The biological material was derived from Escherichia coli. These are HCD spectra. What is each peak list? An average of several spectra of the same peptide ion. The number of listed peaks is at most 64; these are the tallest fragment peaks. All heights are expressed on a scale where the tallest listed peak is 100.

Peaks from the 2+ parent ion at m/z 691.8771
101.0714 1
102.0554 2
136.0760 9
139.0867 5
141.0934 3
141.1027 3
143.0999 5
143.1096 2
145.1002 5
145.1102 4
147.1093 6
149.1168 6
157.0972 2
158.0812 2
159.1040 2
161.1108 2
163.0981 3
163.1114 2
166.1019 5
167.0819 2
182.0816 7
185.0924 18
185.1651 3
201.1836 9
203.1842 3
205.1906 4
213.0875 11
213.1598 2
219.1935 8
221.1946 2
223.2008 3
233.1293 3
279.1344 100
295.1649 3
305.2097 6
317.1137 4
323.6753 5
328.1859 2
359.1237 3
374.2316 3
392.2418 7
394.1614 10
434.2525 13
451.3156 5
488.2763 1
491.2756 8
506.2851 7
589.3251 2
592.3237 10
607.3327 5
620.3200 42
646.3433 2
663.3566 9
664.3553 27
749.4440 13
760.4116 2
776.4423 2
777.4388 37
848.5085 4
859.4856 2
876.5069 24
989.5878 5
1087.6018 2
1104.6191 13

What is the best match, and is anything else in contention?
[iTRAQ8plex]-SNTGLVIDPY (99%)

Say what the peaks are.
y1 (182.08), y2 (279.13), y3 (394.16), b1 (392.24), b2 (506.29), b3 (607.33), b4 (664.36), b5 (777.44), b6 (876.51), b7 (989.59), b8 (1104.62), b2-H2O (488.28), b3-H2O (589.33), b4-H2O (646.34), b5-NH3 (760.41), b6-NH3 (859.49), b8-NH3 (1087.60), a5 (749.44), a6 (848.51), int(DP-CO) (185.09), int(LV-CO) (185.17), int(DP) (213.09), int(LV) (213.16), int(VID) (328.19), immonium Y (136.08), whole tag (305.21)